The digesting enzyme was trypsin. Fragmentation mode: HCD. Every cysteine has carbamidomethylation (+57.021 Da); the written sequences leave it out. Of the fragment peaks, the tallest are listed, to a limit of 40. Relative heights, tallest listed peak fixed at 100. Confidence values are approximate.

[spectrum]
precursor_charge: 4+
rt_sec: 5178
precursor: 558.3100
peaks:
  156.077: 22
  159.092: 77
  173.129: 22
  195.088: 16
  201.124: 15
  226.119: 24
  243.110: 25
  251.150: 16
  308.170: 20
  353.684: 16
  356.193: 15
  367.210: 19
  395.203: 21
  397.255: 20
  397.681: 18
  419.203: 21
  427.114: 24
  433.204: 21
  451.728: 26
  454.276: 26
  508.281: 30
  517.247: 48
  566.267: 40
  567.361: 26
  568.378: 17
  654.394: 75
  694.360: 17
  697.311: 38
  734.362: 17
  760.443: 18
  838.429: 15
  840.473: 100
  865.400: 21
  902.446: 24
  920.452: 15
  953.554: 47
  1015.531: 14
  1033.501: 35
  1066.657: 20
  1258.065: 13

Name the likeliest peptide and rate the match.
MSGGHLNPAVSLLLWSLGHLK
How sure: confident, 99%

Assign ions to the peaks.
159.092 -> immonium W | 173.129 -> internal SL-CO | 195.088 -> internal GH | 201.124 -> internal SL | 251.150 -> internal HL | 308.170 -> internal GHL | 395.203 -> internal SLGH | 397.255 -> y3 | 397.681 -> b8++ | 433.204 -> b9++ | 454.276 -> y4 | 517.247 -> b11-H2O++ | 567.361 -> y5 | 654.394 -> y6 | 697.311 -> b7 | 840.473 -> y7 | 865.400 -> b9 | 953.554 -> y8 | 1033.501 -> b11-H2O | 1066.657 -> y9

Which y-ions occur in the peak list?
y3, y4, y5, y6, y7, y8 and y9.

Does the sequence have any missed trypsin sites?
It has none.

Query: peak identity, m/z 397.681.
m/z 397.681 represents b8++, namely the first 8 residues (MSGGHLNP), charge 2+.